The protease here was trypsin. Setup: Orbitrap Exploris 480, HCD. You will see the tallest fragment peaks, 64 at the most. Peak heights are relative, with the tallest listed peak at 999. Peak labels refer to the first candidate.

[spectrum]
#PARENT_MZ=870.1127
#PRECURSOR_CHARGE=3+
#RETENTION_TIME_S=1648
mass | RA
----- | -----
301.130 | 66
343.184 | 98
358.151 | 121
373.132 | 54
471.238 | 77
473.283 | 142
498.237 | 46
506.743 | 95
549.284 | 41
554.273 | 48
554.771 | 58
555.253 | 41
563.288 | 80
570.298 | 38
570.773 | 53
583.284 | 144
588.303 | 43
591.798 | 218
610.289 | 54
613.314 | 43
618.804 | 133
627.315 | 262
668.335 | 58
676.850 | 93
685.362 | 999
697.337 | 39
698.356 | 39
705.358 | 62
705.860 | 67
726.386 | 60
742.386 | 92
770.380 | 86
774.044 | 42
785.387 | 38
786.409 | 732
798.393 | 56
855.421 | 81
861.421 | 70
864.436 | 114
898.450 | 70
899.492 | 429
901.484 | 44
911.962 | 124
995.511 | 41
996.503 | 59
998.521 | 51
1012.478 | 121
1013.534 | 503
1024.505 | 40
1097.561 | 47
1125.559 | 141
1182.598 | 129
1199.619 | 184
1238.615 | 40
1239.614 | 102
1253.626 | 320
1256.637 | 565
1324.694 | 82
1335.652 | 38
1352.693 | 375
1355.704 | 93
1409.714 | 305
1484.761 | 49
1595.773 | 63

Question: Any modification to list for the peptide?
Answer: No reportable modification.

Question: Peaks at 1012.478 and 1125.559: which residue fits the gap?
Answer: A difference of 113.081 is observed; it matches leucine or isoleucine (L/I), residue mass 113.084.

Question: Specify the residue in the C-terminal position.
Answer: Arginine (R).

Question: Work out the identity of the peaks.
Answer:
473.283  y4
588.303  y5 +D
685.362  y6 +P
343.184  y6(2+)
786.409  y7 +T
899.492  y8 +L
1013.534  y9 +N
1199.619  y10 +W
1256.637  y11 +G
1355.704  y12 +V
742.386  y14(2+) +GA
373.132  b3 +NEE
770.380  b6 +QLR
1012.478  b8 +QN
506.743  b8(2+)
1125.559  b9 +L
563.288  b9(2+)
1182.598  b10 +G
591.798  b10(2+)
1253.626  b11 +A
627.315  b11(2+)
1352.693  b12 +V
676.850  b12(2+)
1409.714  b13 +G
705.358  b13(2+)
1595.773  b14 +W
798.393  b14(2+)
855.421  b15(2+) +N
911.962  b16(2+) +L
570.298  y5-H2O
668.335  y6-NH3
996.503  y9-NH3
1238.615  y11-H2O
1239.614  y11-NH3
498.237  b8-NH3(2+)
554.273  b9-H2O(2+)
554.771  b9-NH3(2+)
583.284  b10-NH3(2+)
618.804  b11-NH3(2+)
1335.652  b12-NH3
1324.694  a12
864.436  prec-NH3(3+)
301.130  int. WN
358.151  int. GWN
471.238  int. GWNL
705.860  b13(2+) 13C

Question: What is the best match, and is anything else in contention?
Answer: NEEQLRQNLGAVGWNLTPDQVAR
Certainty: high